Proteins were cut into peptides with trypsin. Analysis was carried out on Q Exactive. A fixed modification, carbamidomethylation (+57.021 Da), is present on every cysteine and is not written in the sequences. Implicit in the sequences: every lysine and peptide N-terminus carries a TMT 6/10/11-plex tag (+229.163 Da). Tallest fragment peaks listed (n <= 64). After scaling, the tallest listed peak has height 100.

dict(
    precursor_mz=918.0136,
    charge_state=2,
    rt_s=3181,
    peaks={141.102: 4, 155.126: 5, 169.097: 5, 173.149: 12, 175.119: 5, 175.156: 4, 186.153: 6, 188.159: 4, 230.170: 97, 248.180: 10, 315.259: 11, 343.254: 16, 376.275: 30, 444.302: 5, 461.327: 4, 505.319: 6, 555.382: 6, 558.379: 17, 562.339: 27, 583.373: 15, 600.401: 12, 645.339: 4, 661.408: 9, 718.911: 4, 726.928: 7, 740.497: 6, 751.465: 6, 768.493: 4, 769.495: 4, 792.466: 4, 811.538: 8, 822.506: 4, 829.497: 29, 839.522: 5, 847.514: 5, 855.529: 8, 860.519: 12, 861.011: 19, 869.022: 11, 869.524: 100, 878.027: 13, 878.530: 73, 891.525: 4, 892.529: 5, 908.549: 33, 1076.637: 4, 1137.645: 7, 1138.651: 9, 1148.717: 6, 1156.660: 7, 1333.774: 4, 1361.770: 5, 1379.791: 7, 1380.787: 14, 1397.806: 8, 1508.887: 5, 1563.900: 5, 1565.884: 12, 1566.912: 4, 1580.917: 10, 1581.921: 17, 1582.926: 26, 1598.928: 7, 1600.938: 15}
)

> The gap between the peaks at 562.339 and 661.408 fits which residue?
The separation is 99.069, consistent with valine (V) at residue mass 99.068.

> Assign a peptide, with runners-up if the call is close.
LTRPAAS[Phospho]PAVGEK
Confidence: almost certain

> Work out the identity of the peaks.
  230.170 whole tag
  315.259 a1
  343.254 b1
  376.275 y1
  444.302 b2
  505.319 y2
  562.339 y3
  583.373 b3-NH3
  600.401 b3
  661.408 y4
  740.497 a5
  751.465 b5-NH3
  768.493 b5
  811.538 a6
  822.506 b6-NH3
  829.497 y6
  839.522 b6
  869.022 precursor-H3PO4^2
  908.549 b7-H3PO4
  1076.637 b9-H3PO4
  1137.645 y10-H3PO4
  1138.651 y10-H3PO4 iso1
  1361.770 b12-H3PO4

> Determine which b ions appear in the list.
b1, b2, b3, b5 and b6.